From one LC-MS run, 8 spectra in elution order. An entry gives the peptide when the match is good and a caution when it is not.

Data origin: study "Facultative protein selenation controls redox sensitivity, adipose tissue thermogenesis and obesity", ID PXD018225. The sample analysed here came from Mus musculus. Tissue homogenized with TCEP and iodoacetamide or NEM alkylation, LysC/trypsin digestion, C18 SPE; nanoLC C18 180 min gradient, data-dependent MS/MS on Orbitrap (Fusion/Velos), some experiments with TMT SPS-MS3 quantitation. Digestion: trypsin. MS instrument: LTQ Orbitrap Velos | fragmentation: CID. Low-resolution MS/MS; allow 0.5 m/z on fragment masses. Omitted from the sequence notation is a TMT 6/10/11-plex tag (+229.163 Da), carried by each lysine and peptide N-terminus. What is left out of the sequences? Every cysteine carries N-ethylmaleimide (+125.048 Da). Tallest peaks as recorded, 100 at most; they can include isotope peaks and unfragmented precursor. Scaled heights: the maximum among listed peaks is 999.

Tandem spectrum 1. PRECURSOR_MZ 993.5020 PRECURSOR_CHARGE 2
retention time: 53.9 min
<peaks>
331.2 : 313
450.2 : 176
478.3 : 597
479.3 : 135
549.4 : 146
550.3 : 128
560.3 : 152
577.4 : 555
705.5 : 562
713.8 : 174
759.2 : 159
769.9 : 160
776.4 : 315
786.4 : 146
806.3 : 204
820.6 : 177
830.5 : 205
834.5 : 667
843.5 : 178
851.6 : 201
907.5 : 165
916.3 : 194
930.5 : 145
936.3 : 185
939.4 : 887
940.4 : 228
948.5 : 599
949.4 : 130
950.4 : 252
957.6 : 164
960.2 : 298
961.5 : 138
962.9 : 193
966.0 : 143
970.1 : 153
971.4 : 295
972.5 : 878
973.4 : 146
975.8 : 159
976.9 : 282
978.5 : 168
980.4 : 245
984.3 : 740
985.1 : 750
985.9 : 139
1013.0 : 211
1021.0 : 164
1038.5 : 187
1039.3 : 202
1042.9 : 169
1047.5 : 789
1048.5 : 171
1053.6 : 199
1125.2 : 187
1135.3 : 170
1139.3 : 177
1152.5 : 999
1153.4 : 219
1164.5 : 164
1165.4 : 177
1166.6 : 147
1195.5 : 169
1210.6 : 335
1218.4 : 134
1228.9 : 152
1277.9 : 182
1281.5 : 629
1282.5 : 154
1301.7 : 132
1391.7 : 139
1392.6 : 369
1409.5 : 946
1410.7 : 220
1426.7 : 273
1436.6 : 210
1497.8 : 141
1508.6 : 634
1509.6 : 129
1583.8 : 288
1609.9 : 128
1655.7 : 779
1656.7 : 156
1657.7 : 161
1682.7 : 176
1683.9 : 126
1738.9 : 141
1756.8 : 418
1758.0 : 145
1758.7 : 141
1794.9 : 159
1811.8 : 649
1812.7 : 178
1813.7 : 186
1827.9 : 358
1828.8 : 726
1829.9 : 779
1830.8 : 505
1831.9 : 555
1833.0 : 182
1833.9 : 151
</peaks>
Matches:
1. TFVQENVYD[Dehydrated]EFVER (low)
2. TFVQENVYDE[Dehydrated]FVER (very low)
Positional isomers that this scan does not fully resolve.
From protein: Aldehyde dehydrogenase, mitochondrial (Aldh2, P47738)
Neutral mass: 1984.989 Da
Peak identities (top candidate): 776.4: y6, 939.4: y7 +Y, 1038.5: y8 +V, 1152.5: y9 +N, 1281.5: y10 +E, 1409.5: y11 +Q, 1508.6: y12 +V, 1655.7: y13 +F, 331.2: b1 +T, 478.3: b2 +F, 577.4: b3 +V, 834.5: b5 +QE, 948.5: b6 +N, 1047.5: b7 +V, 1210.6: b8 +Y, 1436.6: b10 +D[Dehydrated]E, 1583.8: b11 +F, 1682.7: b12 +V, 1811.8: b13 +E, 1392.6: y11-17, 930.5: b6-18, 1794.9: b13-17, 450.2: a2, 549.4: a3, 705.5: b4 or y11^2, 984.3: p-18^2, 479.3: b2 iso1, 940.4: y7 iso1, 949.4: b6 iso1, 1048.5: b7 iso1, 1153.4: y9 iso1, 1282.5: y10 iso1, 1410.7: y11 iso1, 1509.6: y12 iso1, 1656.7: y13 iso1, 1812.7: b13 iso1

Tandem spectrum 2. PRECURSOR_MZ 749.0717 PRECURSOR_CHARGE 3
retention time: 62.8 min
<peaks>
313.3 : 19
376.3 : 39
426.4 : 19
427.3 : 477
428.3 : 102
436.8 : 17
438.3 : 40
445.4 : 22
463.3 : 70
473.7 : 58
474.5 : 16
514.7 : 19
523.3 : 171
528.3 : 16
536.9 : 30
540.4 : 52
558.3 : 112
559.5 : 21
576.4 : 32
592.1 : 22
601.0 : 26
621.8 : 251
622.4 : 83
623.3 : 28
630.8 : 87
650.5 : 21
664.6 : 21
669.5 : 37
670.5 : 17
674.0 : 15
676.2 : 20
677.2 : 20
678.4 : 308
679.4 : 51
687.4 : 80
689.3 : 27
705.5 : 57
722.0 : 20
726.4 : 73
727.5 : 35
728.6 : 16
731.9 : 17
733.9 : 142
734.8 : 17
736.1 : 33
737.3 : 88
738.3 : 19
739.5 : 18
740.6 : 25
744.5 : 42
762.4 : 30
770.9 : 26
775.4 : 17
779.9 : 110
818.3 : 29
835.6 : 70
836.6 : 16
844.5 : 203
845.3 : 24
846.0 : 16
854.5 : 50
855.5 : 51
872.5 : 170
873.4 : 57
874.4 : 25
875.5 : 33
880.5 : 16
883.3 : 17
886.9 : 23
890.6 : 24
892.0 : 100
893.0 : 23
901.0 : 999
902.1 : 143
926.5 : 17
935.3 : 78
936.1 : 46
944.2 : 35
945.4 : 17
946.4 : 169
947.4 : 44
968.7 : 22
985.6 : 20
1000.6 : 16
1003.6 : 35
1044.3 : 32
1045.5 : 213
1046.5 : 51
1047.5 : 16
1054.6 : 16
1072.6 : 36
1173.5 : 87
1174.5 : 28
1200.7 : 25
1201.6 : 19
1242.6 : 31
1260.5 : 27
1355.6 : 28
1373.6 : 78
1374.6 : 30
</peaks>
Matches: no confident match
Neutral mass: 2244.193 Da

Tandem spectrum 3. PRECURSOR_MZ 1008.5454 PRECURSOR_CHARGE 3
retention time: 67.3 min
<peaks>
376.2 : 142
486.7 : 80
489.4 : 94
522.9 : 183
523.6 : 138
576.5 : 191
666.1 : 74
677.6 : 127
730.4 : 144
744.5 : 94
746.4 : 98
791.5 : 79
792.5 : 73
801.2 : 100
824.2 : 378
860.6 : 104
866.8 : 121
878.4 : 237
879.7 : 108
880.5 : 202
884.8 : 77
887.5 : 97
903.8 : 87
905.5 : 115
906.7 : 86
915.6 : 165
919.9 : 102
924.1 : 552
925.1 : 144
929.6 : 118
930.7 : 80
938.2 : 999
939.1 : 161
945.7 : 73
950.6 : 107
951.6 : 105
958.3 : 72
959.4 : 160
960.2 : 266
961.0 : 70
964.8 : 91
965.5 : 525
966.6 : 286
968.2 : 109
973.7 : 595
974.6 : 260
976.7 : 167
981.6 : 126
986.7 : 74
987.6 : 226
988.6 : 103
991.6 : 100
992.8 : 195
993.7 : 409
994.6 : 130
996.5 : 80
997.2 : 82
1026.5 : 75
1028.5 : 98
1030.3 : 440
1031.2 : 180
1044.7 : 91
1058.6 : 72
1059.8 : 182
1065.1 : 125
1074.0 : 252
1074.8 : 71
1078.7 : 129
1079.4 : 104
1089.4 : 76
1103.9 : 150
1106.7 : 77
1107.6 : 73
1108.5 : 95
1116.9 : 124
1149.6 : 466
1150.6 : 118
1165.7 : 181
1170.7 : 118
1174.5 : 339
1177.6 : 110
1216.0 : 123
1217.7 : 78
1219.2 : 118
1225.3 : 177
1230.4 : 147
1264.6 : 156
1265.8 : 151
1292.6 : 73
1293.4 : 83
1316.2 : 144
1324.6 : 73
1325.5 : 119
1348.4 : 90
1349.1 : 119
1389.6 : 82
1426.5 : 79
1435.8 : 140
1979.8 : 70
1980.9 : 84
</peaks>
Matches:
1. VLFRPSDATNS[Formyl]SNLDALSSNTSLK (low)
2. VLFRPSDATNSS[Formyl]NLDALSSNTSLK (low)
3. VLFRPSDAT[Formyl]NSSNLDALSSNTSLK (very low)
Positional isomers that this scan does not fully resolve.
From protein: ER membrane protein complex subunit 5 (Mmgt1, Q8K273)
Neutral mass: 3022.614 Da
Peak identities (top candidate): 376.2: y1 +K, 489.4: y2 +L, 576.5: y3 +S, 677.6: y4 +T, 791.5: y5 +N, 878.4: y6 +S, 965.5: y7 +S, 1078.7: y8 +L, 1149.6: y9 +A, 1264.6: y10 +D, 746.4: y12^2 +NL, 1979.8: y17, 1348.4: y23^2, 929.6: b6, 1044.7: b7 +D, 522.9: b7^2, 666.1: b10^2 +ATN, 824.2: b13^2 +S[Formyl]SN, 880.5: b14^2 +L, 938.2: b15^2 +D, 973.7: b16^2 +A, 1030.3: b17^2 +L, 1074.0: b18^2 +S, 1174.5: b20^2 +SN, 1324.6: b23^2 +TSL, 860.6: y6-18, 981.6: y17-18^2, 1026.5: b7-18, 930.7: b6 iso1, 966.6: y7 iso1, 1150.6: y9 iso1, 1980.9: y17 iso1

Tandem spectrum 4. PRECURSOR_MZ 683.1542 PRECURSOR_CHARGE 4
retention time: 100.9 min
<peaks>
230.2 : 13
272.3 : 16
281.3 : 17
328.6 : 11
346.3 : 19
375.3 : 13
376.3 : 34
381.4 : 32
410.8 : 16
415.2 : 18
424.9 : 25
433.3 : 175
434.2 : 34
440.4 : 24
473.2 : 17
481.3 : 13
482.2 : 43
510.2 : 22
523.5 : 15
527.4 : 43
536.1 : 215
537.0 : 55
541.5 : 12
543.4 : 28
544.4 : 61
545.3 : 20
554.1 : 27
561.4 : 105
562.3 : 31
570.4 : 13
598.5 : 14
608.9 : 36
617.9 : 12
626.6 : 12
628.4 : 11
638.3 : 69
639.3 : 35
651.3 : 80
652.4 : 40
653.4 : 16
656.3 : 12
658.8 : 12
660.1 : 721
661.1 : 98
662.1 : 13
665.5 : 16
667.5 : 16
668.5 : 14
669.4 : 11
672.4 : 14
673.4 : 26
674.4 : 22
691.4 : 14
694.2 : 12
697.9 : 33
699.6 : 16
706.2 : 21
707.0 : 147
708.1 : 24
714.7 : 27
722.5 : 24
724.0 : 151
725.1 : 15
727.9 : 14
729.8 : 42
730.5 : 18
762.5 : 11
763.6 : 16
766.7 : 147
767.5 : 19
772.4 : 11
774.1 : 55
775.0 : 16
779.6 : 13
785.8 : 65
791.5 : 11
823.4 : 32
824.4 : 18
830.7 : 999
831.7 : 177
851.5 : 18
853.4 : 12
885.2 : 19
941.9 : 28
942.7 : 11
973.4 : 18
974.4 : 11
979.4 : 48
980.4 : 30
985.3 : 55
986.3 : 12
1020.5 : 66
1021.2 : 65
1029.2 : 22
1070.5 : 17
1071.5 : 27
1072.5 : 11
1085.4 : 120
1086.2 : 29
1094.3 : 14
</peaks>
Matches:
1. FFQPVLKPMLPPD[Dehydrated]AFQGK (medium)
Neutral mass: 2728.588 Da
Peak identities: 376.3: y1 +K, 433.3: y2 +G, 561.4: y3 +Q, 536.1: y8^2, 660.1: b7^2, 774.1: b9^2 +PM, 830.7: b10^2 +L, 1085.4: b15^2, 543.4: y3-18, 544.4: y3-17, 434.2: y2 iso1, 545.3: y3-17 iso1, 562.3: y3 iso1

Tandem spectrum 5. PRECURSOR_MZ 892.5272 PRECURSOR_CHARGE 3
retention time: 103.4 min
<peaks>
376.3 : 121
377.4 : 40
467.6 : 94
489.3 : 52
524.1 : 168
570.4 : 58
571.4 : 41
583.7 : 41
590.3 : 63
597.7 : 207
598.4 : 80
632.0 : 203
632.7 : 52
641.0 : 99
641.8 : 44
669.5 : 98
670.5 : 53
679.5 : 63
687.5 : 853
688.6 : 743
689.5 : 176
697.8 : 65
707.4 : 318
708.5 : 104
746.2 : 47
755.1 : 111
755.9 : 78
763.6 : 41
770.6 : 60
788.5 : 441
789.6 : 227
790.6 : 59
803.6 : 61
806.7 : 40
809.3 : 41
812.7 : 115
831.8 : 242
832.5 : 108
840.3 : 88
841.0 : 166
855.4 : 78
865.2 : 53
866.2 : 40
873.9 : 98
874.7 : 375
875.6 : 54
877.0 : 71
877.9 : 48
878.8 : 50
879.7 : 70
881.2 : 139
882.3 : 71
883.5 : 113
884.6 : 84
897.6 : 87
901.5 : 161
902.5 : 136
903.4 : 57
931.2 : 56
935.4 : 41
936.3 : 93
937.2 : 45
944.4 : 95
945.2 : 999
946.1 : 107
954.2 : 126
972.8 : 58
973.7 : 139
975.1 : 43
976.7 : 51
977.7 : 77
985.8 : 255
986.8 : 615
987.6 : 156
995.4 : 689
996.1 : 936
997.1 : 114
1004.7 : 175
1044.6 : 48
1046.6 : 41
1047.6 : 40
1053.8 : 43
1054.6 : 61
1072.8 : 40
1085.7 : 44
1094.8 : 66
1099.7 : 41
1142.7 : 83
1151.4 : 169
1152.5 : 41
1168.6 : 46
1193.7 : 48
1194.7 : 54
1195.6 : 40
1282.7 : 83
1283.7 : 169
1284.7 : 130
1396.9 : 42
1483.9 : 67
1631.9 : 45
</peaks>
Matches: no peptide assigned
Neutral mass: 2674.560 Da

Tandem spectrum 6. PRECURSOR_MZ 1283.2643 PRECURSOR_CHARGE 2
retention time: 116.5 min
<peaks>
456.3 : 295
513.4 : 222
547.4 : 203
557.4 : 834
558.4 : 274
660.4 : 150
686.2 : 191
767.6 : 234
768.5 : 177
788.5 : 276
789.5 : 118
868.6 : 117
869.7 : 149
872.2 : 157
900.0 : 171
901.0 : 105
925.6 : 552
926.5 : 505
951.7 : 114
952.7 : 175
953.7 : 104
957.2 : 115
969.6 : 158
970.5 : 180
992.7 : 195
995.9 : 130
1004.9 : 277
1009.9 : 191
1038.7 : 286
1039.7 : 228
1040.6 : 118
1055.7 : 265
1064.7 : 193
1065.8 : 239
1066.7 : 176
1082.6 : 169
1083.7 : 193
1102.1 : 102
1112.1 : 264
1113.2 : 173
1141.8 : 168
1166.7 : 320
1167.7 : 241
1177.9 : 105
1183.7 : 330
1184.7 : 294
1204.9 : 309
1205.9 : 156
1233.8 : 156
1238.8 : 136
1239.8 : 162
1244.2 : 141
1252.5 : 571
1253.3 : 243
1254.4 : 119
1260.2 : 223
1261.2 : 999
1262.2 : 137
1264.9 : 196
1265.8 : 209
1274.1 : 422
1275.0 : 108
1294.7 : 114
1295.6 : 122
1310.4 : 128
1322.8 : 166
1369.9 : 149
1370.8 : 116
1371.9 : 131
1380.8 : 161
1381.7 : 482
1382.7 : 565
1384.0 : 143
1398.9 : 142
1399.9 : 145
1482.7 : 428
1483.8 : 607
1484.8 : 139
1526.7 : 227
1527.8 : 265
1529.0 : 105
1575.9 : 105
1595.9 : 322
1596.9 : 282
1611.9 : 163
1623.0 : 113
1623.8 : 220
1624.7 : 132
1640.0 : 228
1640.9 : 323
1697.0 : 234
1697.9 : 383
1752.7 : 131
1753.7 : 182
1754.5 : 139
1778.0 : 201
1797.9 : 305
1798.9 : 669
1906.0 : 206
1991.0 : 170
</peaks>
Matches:
1. LLTPITTLTSQQ[Deamidated]IHQILASTR (low)
2. LLTPITTLTSQ[Deamidated]QIHQILASTR (very low)
3. LLTPITTLTSQQIHQ[Deamidated]ILASTR (very low)
From protein: Collagen alpha-3(VI) chain (Col6a3, E9PWQ3)
Neutral mass: 2564.514 Da
Peak identities (top candidate): 547.4: y5, 660.4: y6 +I, 788.5: y7 +Q, 925.6: y8 +H, 1038.7: y9 +I, 1295.6: y11 +QQ[Deamidated], 1382.7: y12 +S, 1483.8: y13 +T, 1697.9: y15 +TL, 1798.9: y16 +T, 900.0: y16^2, 1055.7: y19^2 +TPI, 1112.1: y20^2 +L, 456.3: b2 +LL, 557.4: b3 +T, 767.6: b5 +PI, 868.6: b6 +T, 969.6: b7 +T, 1082.6: b8 +L, 1183.7: b9 +T, 1398.9: b11 +SQ, 1527.8: b12 +Q[Deamidated], 1640.9: b13 +I, 1778.0: b14 +H, 1906.0: b15 +Q, 951.7: b7-18, 1064.7: b8-18, 1380.8: b11-18, 1623.0: b13-18, 1623.8: b13-17, 1274.1: p-18^2, 558.4: b3 iso1, 789.5: y7 iso1, 1039.7: y9 iso1, 1184.7: b9 iso1, 1399.9: b11 iso1, 1484.8: y13 iso1, 1529.0: b12 iso1, 1624.7: b13-17 iso1

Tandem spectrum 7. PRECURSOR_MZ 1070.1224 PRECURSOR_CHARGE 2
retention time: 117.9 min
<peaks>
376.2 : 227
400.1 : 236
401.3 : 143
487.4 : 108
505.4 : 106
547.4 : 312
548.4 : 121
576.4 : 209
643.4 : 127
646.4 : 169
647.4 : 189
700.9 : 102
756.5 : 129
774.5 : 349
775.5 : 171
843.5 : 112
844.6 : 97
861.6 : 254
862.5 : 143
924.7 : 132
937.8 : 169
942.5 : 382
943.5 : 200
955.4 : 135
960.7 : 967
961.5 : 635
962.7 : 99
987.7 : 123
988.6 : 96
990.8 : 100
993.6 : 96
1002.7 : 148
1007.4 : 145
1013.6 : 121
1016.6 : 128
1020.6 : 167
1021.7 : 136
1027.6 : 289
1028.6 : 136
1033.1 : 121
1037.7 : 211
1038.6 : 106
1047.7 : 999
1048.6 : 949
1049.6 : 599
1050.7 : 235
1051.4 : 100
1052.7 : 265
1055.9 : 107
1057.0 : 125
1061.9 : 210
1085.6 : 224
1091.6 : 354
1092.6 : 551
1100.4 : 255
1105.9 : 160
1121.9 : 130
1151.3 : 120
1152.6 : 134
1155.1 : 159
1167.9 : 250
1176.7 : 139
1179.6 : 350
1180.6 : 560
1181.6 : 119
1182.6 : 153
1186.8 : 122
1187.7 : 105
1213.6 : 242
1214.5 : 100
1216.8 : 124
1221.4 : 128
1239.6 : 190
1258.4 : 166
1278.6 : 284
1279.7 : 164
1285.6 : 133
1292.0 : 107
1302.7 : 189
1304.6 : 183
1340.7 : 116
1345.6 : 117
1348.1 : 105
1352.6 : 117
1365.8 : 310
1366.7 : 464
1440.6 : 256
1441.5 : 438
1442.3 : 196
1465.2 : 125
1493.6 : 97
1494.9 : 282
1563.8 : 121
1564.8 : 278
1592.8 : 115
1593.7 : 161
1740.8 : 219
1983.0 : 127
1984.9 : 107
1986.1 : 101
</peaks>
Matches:
1. GIFVQSVMPYLVAT[Formyl]K (fairly high)
Error: +4.1 ppm
Backbone bonds with an ion: 9 of 14
From protein: Very-long-chain 3-oxoacyl-CoA reductase (Hsd17b12, O70503)
Neutral mass: 2138.230 Da
Peak identities: 376.2: y1 +K, 505.4: y2 +T[Formyl], 576.4: y3 +A, 1179.6: y8, 1278.6: y9 +V, 1365.8: y10 +S, 1592.8: y12 +VQ, 547.4: b3 +GIF, 646.4: b4 +V, 774.5: b5 +Q, 861.6: b6 +S, 960.7: b7 +V, 1091.6: b8 +M, 1563.8: b12, 756.5: b5-18, 843.5: b6-18, 942.5: b7-18, 548.4: b3 iso1, 775.5: b5 iso1, 862.5: b6 iso1, 961.5: b7 iso1, 1279.7: y9 iso1

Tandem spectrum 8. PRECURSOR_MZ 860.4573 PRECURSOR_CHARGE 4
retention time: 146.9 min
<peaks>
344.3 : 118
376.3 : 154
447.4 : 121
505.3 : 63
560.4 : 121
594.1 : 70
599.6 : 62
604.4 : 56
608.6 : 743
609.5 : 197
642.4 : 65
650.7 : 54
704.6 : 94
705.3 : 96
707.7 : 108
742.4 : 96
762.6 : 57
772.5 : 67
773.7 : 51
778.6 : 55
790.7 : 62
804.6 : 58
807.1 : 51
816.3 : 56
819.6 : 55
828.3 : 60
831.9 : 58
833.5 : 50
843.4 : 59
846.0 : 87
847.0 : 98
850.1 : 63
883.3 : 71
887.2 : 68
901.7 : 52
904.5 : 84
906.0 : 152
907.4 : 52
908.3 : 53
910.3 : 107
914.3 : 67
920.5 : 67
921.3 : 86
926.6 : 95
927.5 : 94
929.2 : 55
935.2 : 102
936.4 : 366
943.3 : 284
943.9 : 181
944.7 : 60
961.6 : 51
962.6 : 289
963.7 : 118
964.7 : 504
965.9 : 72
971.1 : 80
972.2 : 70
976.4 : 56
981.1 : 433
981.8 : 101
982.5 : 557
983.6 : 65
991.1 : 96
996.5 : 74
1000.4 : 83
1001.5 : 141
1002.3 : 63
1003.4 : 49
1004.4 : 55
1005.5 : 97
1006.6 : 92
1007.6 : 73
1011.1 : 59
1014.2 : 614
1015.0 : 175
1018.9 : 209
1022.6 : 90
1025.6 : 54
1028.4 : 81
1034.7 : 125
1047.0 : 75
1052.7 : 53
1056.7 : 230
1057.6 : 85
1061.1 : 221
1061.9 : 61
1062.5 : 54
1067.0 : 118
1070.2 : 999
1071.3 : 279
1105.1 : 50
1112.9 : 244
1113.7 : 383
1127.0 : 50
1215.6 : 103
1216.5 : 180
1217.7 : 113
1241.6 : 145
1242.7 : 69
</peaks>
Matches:
1. N[Deamidated]GDGVVDIGELQQGLQSLGIPLGQDAEEK (medium)
Neutral mass: 3437.800 Da
Peak identities: 376.3: y1 +K, 505.3: y2 +E, 705.3: y4 +AE, 1005.5: y7 +GQD, 1215.6: y9 +PL, 608.6: y9^2, 1070.2: y18^2, 772.5: b6, 1000.4: b8 +DI, 971.1: b17^2, 1112.9: b20^2 +LGI, 982.5: b8-18, 983.6: b8-18 iso1